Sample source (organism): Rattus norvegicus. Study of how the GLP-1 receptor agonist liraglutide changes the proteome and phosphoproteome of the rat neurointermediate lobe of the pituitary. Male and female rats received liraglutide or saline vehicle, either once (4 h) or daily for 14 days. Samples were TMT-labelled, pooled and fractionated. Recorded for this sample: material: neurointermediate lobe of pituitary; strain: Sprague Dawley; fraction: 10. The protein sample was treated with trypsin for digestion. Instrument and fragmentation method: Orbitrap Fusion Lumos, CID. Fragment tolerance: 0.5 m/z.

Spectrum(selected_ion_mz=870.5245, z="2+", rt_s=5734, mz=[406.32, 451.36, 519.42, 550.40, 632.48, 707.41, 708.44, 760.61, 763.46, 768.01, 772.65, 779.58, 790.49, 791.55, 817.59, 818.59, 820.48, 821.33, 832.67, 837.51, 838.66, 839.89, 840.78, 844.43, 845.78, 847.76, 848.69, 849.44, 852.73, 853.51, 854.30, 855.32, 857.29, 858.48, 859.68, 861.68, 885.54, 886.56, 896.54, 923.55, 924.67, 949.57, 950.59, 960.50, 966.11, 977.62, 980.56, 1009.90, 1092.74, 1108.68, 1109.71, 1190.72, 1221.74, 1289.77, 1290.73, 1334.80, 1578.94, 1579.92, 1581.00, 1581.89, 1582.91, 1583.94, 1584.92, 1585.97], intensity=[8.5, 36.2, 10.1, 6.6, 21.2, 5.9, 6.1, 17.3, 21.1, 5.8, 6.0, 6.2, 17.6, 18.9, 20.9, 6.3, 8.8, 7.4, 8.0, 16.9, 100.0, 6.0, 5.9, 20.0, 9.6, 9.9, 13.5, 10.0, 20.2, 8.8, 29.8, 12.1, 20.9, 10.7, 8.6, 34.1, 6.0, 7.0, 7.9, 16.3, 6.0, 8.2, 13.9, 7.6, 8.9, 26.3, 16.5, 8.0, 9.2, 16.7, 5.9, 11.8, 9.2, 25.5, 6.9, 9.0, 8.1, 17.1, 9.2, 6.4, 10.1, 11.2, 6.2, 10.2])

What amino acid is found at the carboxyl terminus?
K, lysine.

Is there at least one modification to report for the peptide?
Yes, this peptide carries a TMTpro tag on the N-terminus, carbamidomethylation on C5 and a TMTpro tag on K10.

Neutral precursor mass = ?
Neutral mass: 1739.034 Da; formula: (m/z − 1.00728) × 2.

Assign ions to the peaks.
451.36 y1; 550.40 y2; 760.61 y4; 817.59 y5; 977.62 y6; 1108.68 y7; 1221.74 y8; 1334.80 y9; 406.32 b1; 519.42 b2; 632.48 b3; 763.46 b4; 923.55 b5; 980.56 b6; 1190.72 b8; 1289.77 b9; 960.50 y6-NH3; 861.68 parent-H2O^2+; 818.59 y5 iso1; 924.67 b5 iso1; 1109.71 y7 iso1; 1290.73 b9 iso1

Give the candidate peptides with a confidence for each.
- (tmtpro)-TILMC(cam)GPLVK(tmtpro) (confidence 99%)

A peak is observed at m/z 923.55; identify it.
The peak at m/z 923.55 is the ion b5, which here means the first 5 residues (TILMC), charge 1+.

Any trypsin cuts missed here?
No.

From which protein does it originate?
Proline-, glutamic acid- and leucine-rich protein 1 (Pelp1, Q56B11), residues 533 to 542.

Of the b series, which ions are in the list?
b1, b2, b3, b4, b5, b6, b8 and b9.